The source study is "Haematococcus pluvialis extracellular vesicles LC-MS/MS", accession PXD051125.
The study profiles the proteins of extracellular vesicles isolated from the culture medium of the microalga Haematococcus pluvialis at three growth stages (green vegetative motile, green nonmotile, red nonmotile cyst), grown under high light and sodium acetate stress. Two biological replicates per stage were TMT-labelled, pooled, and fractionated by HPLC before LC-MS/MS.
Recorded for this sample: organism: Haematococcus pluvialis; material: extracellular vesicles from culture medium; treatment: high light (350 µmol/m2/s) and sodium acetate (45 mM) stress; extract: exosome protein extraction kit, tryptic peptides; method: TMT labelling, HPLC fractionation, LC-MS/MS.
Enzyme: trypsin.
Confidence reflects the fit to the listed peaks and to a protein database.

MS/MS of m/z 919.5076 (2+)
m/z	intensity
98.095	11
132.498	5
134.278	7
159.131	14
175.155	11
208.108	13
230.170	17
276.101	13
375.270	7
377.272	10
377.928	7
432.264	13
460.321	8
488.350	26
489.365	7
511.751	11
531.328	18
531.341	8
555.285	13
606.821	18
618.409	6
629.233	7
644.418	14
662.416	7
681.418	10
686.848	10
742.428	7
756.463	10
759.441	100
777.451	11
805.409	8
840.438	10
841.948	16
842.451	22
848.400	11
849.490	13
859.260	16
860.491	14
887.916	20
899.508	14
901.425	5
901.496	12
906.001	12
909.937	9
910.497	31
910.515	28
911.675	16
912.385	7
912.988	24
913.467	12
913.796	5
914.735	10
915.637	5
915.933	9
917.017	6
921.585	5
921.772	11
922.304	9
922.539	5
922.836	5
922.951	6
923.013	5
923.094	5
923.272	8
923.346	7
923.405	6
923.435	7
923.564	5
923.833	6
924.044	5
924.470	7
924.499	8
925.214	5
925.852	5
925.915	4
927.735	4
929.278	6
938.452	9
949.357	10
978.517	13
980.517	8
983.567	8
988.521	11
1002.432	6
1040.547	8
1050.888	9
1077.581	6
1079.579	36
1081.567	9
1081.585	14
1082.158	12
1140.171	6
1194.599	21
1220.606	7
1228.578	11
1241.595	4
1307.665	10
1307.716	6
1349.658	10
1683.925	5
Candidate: [TMT6plex]-TTVIDTESGSELK[TMT6plex] (confident)
Modified residues: a TMT 6/10/11-plex tag on the N-terminus and a TMT 6/10/11-plex tag on K13; Matched intensity: 29%; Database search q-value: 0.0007; Observed mass: 1837.001 Da; Residues whose order the peaks leave open: T1-T2, S8-S10, L12-K13
Identified fragments: y2 (489.365), y3 (618.409), y6 (849.490), y7 (978.517), y8 (1079.579), y9 (1194.599), y10 (1307.665), b2 (432.264), b3 (531.328), b4 (644.418), b5 (759.441), b6 (860.491), b10 (1220.606), b11 (1349.658), p-18(2+) (910.515), intact tag (230.170)